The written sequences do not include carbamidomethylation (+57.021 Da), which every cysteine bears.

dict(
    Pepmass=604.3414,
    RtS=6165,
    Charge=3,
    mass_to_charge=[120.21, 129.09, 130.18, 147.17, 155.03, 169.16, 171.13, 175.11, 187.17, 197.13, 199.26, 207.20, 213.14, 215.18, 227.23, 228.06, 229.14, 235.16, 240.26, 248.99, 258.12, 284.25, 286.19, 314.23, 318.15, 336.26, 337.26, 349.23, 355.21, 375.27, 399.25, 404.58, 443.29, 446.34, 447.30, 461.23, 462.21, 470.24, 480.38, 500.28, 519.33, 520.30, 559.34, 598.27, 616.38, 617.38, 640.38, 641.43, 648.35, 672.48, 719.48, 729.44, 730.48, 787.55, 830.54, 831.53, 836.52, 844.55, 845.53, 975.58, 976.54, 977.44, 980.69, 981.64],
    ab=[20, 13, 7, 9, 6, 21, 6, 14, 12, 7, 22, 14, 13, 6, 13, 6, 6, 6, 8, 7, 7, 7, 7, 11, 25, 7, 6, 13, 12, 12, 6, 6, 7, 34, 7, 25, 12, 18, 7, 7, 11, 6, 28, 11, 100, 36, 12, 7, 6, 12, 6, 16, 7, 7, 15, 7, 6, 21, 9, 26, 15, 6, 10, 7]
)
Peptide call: LLGVEQPVMGDLIATVR (99%)
Mods: none
Chemical formula: C80H139N21O24S
Error: +0.1 ppm
Share of listed intensity explained: 29%
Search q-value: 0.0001
Neutral mass: 1810.002 Da
Order not fixed by the main ion series: V4-Q6, P7-V8, T15-V16
Fragment ions:
y1	175.11
a2	199.26
b2	227.23
b3	284.25
y3	375.27
y4	446.34
y4 13C	447.30
y5	559.34
b6	640.38
y6	672.48
y7	787.55
b8	836.52
y8	844.55
y8 13C	845.53
y9	975.58
y9 13C	976.54

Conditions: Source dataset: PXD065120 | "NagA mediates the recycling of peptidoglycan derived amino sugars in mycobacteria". Biological source: Mycolicibacterium smegmatis. Sample details: material: whole cells; medium: Middlebrook 7H9; time: mid-exponential phase (OD600 0.8); genotype: wild type. Digest: trypsin. What were the spectra measured on? Orbitrap Fusion. The fragment scans are low resolution (about ±0.5 m/z).